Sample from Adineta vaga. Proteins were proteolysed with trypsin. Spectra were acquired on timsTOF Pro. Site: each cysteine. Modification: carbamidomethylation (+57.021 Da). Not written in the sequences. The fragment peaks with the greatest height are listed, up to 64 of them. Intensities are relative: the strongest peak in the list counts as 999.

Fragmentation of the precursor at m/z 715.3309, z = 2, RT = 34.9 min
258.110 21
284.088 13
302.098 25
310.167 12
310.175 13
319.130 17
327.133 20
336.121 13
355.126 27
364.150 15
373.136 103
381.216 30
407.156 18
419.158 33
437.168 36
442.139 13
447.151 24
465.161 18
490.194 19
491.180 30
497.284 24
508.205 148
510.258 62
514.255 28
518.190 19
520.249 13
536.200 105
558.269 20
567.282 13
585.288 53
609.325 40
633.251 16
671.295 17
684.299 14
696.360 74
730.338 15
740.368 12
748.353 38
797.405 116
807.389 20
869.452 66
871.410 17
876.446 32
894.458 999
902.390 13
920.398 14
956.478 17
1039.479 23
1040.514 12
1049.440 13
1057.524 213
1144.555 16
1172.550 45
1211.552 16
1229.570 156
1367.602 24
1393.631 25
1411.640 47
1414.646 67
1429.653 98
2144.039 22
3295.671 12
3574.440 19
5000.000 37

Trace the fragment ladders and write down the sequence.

The precursor is at m/z 715.3309, its charge is 2+, and its neutral mass is 1428.647 Da.

Beginning at water plus a proton (19.018), read the y ions from the C-terminus:
y2 310.175: +291.157 = a gap (could be K + Y, in either order)
y3 381.216: +71.041 = A
y4 510.258: +129.042 = E
y5 609.325: +99.067 = V
y6 696.360: +87.035 = S
y7 797.405: +101.045 = T
y8 894.458: +97.053 = P
y9 1057.524: +163.066 = Y
y10 1172.550: +115.026 = D
y11 1229.570: +57.020 = G
Gap between the last y ion and the whole peptide (MH+): 200.08 = a gap (could be A + E, in either order)

The b series is read from the N-terminus and starts from a proton (1.007):
b(n) 258.110: +257.103 = a gap (could be A + W, or C(+57.02) + P, or E + Q, in either order)
b(n) 373.136: +115.026 = D
b(n) 536.200: +163.064 = Y
b(n) 633.251: +97.051 = P
b(n) 920.398: +287.147 = a gap (could be M + R, in either order)
b(n) 1049.440: +129.042 = E
What is left from the last b ion to MH+ less water: 362.20 = unidentified residues

These singly charged ions give only part of the sequence: (200.08 Da)GDYPTSVEA(291.157 Da).

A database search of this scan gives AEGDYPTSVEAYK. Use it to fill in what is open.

200.08 = AE (calculated 200.080)
291.157 = YK (calculated 291.158)
Calculated mass 1428.641 Da; observed 1428.647 Da.

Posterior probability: 0.99
Assigned peaks: y8 at 894.458, y9 at 1057.524, y11 at 1229.570, a5 at 508.205, y7 at 797.405, b5 at 536.200, b4 at 373.136, p at 1429.653, y6 at 696.360, y4 at 510.258, int PTSVEA at 585.288, y10 at 1172.550, y5 at 609.325, y8-H2O at 876.446, y3 at 381.216, int PTSVE at 514.255, b4-H2O at 355.126, int EGD at 302.098, b3 at 258.110, b5-H2O at 518.190, int EGDY at 465.161, y12-NH3 2+ at 671.295, b6 at 633.251, y11-H2O at 1211.552, int EAY at 364.150, b9 at 920.398, b10 at 1049.440, b9-H2O at 902.390, y2 at 310.175, int EGD-H2O at 284.088, int GDY at 336.121